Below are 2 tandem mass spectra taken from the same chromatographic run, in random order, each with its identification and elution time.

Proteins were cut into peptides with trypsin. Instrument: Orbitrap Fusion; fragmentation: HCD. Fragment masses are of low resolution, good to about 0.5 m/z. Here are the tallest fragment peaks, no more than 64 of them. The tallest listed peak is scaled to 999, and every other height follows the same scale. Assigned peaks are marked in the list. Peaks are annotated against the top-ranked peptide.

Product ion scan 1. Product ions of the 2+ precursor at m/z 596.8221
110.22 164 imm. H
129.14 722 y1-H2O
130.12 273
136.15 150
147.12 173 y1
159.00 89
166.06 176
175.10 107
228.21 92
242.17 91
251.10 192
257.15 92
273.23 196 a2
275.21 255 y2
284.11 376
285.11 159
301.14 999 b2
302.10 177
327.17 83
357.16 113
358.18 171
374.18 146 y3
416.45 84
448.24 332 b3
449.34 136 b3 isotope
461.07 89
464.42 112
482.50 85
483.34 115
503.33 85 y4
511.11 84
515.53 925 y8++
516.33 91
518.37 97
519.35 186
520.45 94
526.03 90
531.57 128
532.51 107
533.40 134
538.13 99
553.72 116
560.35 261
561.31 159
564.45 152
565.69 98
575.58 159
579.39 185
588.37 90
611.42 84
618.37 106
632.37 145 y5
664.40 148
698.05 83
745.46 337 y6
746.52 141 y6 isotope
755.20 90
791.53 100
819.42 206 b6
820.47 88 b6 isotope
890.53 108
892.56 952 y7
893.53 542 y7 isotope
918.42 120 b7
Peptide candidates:
1. YHFIEEVKK | 99%
Elution time: 31.0 minutes

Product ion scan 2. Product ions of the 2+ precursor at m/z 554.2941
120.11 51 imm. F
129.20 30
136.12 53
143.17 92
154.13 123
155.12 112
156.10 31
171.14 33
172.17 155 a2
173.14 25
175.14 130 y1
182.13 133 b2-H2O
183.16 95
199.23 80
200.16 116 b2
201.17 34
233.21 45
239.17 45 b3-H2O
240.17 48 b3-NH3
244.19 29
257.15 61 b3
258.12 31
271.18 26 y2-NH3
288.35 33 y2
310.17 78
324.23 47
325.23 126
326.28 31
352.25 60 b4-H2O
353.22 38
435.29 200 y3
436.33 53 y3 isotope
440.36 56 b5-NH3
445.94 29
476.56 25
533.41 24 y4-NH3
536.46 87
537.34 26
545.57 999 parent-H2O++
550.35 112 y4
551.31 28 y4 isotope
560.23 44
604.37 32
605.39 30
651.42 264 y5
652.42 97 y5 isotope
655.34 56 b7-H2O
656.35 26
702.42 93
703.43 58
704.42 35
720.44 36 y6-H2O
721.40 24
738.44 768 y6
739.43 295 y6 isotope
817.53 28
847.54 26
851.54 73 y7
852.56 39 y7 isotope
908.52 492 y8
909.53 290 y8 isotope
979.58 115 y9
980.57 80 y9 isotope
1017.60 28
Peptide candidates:
1. QAGLSTDFLR | 99%
Elution time: 68.2 minutes